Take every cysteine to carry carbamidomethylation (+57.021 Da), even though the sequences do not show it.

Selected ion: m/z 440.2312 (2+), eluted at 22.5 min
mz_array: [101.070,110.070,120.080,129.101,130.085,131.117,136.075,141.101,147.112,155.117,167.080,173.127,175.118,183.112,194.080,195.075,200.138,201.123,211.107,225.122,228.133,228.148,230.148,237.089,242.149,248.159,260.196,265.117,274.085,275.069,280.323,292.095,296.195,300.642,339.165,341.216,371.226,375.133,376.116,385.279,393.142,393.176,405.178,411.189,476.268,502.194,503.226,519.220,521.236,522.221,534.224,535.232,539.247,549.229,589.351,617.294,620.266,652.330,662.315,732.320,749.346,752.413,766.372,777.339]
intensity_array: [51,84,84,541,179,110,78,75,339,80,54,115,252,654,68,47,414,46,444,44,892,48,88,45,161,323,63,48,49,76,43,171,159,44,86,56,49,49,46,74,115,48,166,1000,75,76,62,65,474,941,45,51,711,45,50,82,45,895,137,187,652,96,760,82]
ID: LNIQM[Dioxidation]TK
Estimated probability: 90%
Modifications: dioxidation on M5 | Formula: C36H66N10O13S | Error: -6.0 ppm | Bond coverage: 6 of 6 | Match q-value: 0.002 | From protein: ATPase/kinase involved in NAD metabolism-like protein (Fjoh_1586, A5FJJ4) | Measured neutral mass: 878.448 Da | Order taken from the database: none
Peak annotations: [(101.070, "immonium Q"), (129.101, "y(1)-H2O"), (130.085, "y(1)-NH3"), (147.112, "y(1)"), (200.138, "a(2)"), (211.107, "b(2)-NH3"), (228.133, "b(2)"), (230.148, "y(2)-H2O"), (242.149, "internal-IQ"), (248.159, "y(2)"), (292.095, "internal-QM[Dioxidation]"), (341.216, "b(3)"), (375.133, "internal-QM[Dioxidation]T-H2O"), (393.142, "internal-QM[Dioxidation]T"), (393.176, "y(3)-H2O"), (405.178, "internal-IQM[Dioxidation]"), (411.189, "y(3)"), (519.220, "internal-NIQM[Dioxidation]"), (521.236, "y(4)-H2O"), (522.221, "y(4)-NH3"), (539.247, "y(4)"), (652.330, "y(5)"), (749.346, "y(6)-NH3"), (766.372, "y(6)")]

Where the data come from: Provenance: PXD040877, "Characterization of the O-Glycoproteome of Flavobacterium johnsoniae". Organism: Flavobacterium johnsoniae UW101. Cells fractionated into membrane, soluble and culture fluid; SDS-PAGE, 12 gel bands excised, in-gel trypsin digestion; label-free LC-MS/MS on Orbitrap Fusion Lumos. Digested with trypsin. Note that the instrument was Orbitrap Fusion Lumos.